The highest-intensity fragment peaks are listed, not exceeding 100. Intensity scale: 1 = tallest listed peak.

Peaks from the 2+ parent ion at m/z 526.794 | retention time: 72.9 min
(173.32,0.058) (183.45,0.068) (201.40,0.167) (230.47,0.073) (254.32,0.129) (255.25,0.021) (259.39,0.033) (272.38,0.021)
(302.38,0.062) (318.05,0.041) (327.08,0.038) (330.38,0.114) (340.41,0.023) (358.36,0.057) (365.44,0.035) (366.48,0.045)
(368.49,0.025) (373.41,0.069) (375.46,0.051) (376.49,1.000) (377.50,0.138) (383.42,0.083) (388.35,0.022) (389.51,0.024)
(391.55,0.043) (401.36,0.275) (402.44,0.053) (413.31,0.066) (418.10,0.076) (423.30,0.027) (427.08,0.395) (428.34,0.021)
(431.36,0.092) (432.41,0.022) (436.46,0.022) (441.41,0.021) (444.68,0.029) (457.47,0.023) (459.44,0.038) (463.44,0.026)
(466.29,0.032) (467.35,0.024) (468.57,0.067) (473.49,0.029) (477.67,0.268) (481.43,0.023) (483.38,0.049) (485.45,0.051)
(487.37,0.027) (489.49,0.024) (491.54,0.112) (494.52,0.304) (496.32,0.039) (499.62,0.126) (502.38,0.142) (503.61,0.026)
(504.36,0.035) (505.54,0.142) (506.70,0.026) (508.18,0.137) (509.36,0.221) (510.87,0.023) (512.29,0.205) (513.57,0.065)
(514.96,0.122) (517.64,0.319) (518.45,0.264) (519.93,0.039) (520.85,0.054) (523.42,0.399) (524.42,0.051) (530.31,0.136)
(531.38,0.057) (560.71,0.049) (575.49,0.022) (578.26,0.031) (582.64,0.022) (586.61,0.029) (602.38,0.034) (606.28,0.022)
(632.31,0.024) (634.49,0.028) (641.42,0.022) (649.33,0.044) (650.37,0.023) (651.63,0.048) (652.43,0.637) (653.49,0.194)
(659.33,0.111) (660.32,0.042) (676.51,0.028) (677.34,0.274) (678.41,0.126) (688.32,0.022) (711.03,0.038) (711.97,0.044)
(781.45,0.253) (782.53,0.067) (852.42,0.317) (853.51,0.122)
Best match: VTAEEFK[+229.1629]
Estimated probability: 99%
Close rivals: none close
PTMs: a TMT 6/10/11-plex tag on K7; Elemental formula: C45[13C]4H78N9[15N]O15; From protein: Peptidyl-prolyl cis-trans isomerase FKBP9 (Fkbp9, Q9Z247)
Marked peaks: 376.49 y1, 523.42 y2, 652.43 y3, 781.45 y4, 852.42 y5, 427.08 y5++, 401.36 b4, 530.31 b5, 677.34 b6, 358.36 y1-H2O, 254.32 b3-H2O, 512.29 b5-H2O, 659.33 b6-H2O, 517.64 precursor-H2O++, 377.50 y1 13C, 402.44 b4 13C, 524.42 y2 13C, 531.38 b5 13C, 653.49 y3 13C, 660.32 b6-H2O 13C, 678.41 b6 13C, 782.53 y4 13C, 853.51 y5 13C

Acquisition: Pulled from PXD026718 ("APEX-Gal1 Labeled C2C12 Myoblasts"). The sample material stems from Mus musculus. Conditions of this sample: strain: C2C12; material: myoblast cells; treatment: APEX-galectin-1 proximity labeling; extract: streptavidin enrichment of biotinylated proteins. The proteins had been digested by trypsin. Recorded with CID fragmentation (instrument: Orbitrap Fusion). Expect fragment mass errors of up to 0.5 m/z.